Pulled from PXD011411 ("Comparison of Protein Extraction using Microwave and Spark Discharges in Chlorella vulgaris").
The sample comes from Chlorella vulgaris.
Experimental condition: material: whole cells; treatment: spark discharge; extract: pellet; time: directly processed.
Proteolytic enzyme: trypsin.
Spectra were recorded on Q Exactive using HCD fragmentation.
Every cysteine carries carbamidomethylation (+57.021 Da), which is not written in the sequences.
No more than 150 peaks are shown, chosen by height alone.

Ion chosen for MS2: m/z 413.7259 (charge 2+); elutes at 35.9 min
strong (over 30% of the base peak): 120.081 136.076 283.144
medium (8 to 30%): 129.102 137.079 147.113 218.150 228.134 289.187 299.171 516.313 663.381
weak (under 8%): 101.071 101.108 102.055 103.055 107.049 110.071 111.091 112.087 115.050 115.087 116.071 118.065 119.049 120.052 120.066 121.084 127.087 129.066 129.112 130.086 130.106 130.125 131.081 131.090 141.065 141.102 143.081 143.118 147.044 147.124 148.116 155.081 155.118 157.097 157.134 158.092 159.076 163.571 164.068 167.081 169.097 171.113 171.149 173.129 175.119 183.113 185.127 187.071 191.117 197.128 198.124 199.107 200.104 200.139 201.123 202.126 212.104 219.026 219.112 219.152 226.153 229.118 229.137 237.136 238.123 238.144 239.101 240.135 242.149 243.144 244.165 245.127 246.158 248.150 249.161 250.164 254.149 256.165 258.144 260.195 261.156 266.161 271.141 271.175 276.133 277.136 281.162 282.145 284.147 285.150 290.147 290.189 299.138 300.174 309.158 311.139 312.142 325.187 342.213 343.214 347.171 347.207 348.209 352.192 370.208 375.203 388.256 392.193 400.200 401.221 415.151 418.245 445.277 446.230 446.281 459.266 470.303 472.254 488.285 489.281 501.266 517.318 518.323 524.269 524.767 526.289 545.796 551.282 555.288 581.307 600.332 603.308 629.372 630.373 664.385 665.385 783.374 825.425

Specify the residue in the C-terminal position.
Lysine, written K.

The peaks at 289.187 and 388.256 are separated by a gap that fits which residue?
With a residue mass of 99.068, valine (V) matches the gap of 99.069.

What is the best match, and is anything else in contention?
YFAGVAAK
Match probability: 0.99

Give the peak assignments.
101.071 -> internal AG-CO, 101.108 -> immonium K, 115.087 -> internal AA-CO, 120.081 -> immonium F, 121.084 -> immonium F isotope, 129.066 -> internal AG, 129.102 -> y1-H2O, 130.086 -> y1-NH3, 130.106 -> y1-H2O isotope, 136.076 -> immonium Y, 137.079 -> immonium Y isotope, 143.081 -> internal AA, 143.118 -> internal VA-CO, 147.113 -> y1, 148.116 -> y1 isotope, 157.097 -> internal GV, 171.113 -> internal VA, 191.117 -> internal FA-CO, 200.139 -> y2-H2O, 201.123 -> y2-NH3, 202.126 -> y2-NH3 isotope, 218.150 -> y2, 219.112 -> internal FA, 219.152 -> y2 isotope, 228.134 -> internal AGV, 229.137 -> internal AGV isotope, 242.149 -> internal VAA, 271.175 -> y3-H2O, 276.133 -> internal FAG, 277.136 -> internal FAG isotope, 283.144 -> a2, 284.147 -> a2 isotope, 285.150 -> a2 2nd isotope, 289.187 -> y3, 290.189 -> y3 isotope, 299.171 -> internal AGVA, 300.174 -> internal AGVA isotope, 311.139 -> b2, 312.142 -> b2 isotope, 375.203 -> internal FAGV, 388.256 -> y4, 445.277 -> y5, 446.281 -> y5 isotope, 516.313 -> y6, 517.318 -> y6 isotope, 518.323 -> y6 2nd isotope, 663.381 -> y7, 664.385 -> y7 isotope, 665.385 -> y7 2nd isotope

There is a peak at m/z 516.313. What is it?
m/z 516.313 corresponds to y6, i.e. the last 6 residues (AGVAAK), charge 1+.

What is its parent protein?
NAD(P)H dehydrogenase (quinone) (D9Q98_006859, A0A9D4TIZ9), residues 192 to 199.

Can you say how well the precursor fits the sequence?
Calculated m/z: 413.7265; error: -1.5 ppm.

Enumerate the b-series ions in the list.
b2.